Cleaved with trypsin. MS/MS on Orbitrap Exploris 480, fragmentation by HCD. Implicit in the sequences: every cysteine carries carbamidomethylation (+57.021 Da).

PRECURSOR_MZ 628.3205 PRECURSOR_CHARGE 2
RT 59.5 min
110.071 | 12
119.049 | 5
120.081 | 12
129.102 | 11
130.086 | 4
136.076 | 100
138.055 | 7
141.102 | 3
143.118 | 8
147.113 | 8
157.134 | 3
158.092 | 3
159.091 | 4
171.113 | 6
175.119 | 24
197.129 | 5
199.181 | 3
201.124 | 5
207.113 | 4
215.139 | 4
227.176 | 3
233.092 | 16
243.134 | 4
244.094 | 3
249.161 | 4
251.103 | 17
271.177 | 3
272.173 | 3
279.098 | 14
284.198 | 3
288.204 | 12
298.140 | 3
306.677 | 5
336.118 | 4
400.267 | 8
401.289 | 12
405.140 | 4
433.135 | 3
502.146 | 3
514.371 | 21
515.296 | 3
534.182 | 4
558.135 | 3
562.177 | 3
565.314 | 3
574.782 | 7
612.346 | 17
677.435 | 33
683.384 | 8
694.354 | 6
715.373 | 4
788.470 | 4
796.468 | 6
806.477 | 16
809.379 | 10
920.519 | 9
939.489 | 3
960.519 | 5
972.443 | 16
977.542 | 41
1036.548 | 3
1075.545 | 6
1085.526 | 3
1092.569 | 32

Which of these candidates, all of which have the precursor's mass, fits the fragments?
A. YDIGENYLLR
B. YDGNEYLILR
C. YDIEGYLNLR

Option: B; peptide: YDGNEYLILR. Totals of matched b and y ions: 6 for A, 11 for B and 5 for C.

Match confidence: 99%
Fragment annotation:
175.119	y1
288.204	y2
401.289	y3
514.371	y4
677.435	y5
806.477	y6
920.519	y7
977.542	y8
1092.569	y9
279.098	b2
336.118	b3
158.092	y1-NH3
271.177	y2-NH3
788.470	y6-H2O
960.519	y8-NH3
1075.545	y9-NH3
433.135	b4-NH3
562.177	b5-NH3
251.103	a2
199.181	int(LI-CO)
227.176	int(LI)
244.094	int(NE)
136.076	immonium Y